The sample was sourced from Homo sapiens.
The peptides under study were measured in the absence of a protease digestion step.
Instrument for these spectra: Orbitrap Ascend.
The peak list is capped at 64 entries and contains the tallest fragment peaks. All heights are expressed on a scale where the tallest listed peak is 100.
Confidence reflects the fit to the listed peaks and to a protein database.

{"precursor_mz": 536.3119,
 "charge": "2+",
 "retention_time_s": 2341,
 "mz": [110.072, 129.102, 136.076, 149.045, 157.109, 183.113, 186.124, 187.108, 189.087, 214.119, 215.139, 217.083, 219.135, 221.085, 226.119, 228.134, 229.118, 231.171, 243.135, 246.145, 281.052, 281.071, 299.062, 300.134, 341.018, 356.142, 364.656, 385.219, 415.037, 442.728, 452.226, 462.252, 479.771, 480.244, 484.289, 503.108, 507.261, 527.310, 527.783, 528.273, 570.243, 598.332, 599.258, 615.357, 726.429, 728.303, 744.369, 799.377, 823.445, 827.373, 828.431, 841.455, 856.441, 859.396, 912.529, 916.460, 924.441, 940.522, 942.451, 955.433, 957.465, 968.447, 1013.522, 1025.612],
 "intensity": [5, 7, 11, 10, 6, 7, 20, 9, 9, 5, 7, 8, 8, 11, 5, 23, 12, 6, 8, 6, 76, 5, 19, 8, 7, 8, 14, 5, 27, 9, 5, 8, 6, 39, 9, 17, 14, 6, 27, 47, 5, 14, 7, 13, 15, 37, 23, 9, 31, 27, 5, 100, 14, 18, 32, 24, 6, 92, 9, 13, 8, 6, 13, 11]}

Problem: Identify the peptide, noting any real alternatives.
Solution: REVVNKDVL
How sure: near certain, 99%
Competing matches: none

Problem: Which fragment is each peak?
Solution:
| m/z | ion |
|---|---|
| 231.171 | y2 |
| 385.219 | b3 |
| 462.252 | b8-NH3^2 |
| 484.289 | b4 |
| 527.310 | parent-H2O^2 |
| 598.332 | b5 |
| 726.429 | b6 |
| 823.445 | b7-H2O |
| 841.455 | b7 |
| 912.529 | a8 |
| 940.522 | b8 |

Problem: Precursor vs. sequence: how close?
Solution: The computed m/z is 536.3115; the error is therefore +0.8 ppm.

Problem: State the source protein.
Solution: DNA replication licensing factor MCM7 (MCM7, P33993), residues 91 to 99.